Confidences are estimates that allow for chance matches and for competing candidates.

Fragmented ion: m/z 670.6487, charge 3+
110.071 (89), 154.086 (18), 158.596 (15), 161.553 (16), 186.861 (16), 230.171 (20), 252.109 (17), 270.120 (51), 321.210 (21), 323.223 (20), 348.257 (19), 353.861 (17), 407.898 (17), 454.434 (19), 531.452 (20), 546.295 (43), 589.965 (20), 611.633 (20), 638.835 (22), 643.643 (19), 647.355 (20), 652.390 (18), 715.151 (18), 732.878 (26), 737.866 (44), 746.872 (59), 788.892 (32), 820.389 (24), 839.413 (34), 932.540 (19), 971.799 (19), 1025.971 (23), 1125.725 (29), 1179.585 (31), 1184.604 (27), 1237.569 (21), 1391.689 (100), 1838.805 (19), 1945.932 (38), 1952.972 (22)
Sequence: (tmtpro)-RPYGSPEGQDTM(ox)THN
Confidence in the match: moderate
Peaks accounted for: {"immonium H": 110.071, "y2-H2O": 252.109, "y2": 270.120, "b7^2": 546.295, "b9^2": 638.835, "b11-H2O^2": 737.866, "b11^2": 746.872, "b12^2": 820.389, "b10": 1391.689}

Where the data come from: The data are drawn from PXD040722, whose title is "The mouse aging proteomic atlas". This sample is of Mus musculus origin. Sample details: strain: C57BL/6J; genotype: wild type; mixed in run: ages 6, 15, 24 and 30 months. The sample was digested using trypsin. The mass spectrometer used for acquisition was Orbitrap Fusion Lumos.